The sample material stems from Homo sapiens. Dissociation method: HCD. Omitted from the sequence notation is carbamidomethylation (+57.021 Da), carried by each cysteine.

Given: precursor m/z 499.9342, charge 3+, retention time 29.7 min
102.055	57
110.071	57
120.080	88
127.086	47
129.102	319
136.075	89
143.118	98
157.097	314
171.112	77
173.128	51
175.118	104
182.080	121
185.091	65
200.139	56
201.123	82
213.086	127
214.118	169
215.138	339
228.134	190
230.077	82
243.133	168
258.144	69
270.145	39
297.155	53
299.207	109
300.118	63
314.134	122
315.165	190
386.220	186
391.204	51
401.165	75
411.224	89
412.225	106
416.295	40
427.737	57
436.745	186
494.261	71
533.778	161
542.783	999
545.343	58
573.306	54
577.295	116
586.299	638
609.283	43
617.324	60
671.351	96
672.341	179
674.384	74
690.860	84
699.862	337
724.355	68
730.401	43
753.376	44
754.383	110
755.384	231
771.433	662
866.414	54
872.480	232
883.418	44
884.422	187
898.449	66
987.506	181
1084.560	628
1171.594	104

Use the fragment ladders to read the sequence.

The precursor at m/z 499.9342, charge 3+, has a neutral mass of 1496.781 Da.

y series, C-terminal residue first, counted from water plus a proton (19.018):
y1 175.118: +156.100 = R
y3 416.295: +241.177 = possibly K + L/I (order not shown)
y4 545.343: +129.048 = E
y5 674.384: +129.041 = E
y6 771.433: +97.049 = P
y7 872.480: +101.047 = T
y8 987.506: +115.026 = D
y9 1084.560: +97.054 = P
y10 1171.594: +87.034 = S
Beyond the last y ion, up to the whole peptide (MH+): 326.19 = a stretch of undetermined residues

b fragments, read from the N-terminus, starting with one proton (1.007):
b ion 157.097: +156.090 = possibly R, or G + V (order not shown)
b ion 214.118: +57.021 = G

Across the two ladders, b 214.118 to the complement of y 1171.594: 113.08 = L/I

These singly charged ions give only part of the sequence: {156.090}GLSPDTPEE{241.177}R. Each L may be isoleucine.

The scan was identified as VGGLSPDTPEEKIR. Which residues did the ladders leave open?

The gap of 156.090 is VG, calculated 156.090.
The gap of 241.177 is KI, calculated 241.179.
Total: 1496.783 Da calculated, 1496.781 Da from the precursor.

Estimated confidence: secure
Labelled peaks: 542.78 is y9++ | 771.43 is y6 | 586.30 is y10++ | 1084.56 is y9 | 699.86 is y13++ | 129.10 is a2 | 157.10 is b2 | 872.48 is y7 | 228.13 is int GGL | 315.17 is int GGLS | 386.22 is y6++ | 436.75 is y7++ | 987.51 is y8 | 214.12 is b3 | 533.78 is y9-H2O++ | 213.09 is int PD | 314.13 is int PDT | 577.30 is y10-H2O++ | 1171.59 is y10 | 175.12 is y1 | 143.12 is int GL-CO | 671.35 is y12++ | 690.86 is y13-H2O++ | 201.12 is int LS | 171.11 is int GL | 401.17 is int SPDT | 674.38 is y5 | 494.26 is y8++ | 258.14 is int EK | 185.09 is int SP | 300.12 is int SPD | 545.34 is y4 | 427.74 is y7-H2O++ | 102.06 is immonium E | 200.14 is y3-NH3++ | 173.13 is int LS-CO | 416.30 is y3